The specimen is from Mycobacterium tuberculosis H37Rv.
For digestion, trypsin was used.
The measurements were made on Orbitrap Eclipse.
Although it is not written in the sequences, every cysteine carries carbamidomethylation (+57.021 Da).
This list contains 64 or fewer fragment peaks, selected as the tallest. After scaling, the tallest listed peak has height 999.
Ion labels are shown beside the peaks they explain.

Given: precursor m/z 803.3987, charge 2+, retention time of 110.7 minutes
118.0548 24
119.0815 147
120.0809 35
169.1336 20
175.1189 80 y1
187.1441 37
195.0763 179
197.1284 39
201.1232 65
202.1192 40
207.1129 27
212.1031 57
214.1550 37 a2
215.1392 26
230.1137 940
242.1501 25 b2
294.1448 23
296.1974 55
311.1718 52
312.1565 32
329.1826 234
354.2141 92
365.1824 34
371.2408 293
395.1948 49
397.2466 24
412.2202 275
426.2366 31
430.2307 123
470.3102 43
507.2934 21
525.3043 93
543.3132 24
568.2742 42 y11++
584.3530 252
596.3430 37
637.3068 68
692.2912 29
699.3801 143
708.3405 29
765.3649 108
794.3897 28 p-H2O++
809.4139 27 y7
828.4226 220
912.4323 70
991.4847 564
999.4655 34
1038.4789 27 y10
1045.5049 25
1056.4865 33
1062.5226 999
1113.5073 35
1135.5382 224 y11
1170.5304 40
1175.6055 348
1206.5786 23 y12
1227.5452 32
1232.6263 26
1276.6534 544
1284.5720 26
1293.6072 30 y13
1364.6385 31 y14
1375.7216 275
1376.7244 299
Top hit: QLASAPGGDSYAEALR, 90%
PTMs: none | Molecular formula: C68H108N20O25 | Calculated mass: 1604.7794 Da | Error: +2.1 ppm | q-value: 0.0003 | Protein: Glutamyl-tRNA reductase (hemA, P9WMP7) | Protein's organism: Mycobacterium tuberculosis | Order taken from the database: Q1-L2, G7-D9, S10-L15
Apparently also in the isolation window: TQVTIAYEDNVPVR/2 at m/z 802.92, with b2 (230.1137) | b3 (329.1826) | y3 (371.2408) | b4 (430.2307) | y4 (470.3102) | b5 (543.3132) | y5 (584.3530) | y6 (699.3801) | y7 (828.4226) | y8 (991.4847) | y9 (1062.5226) | y10 (1175.6055) | y11 (1276.6534) | y12 (1375.7216)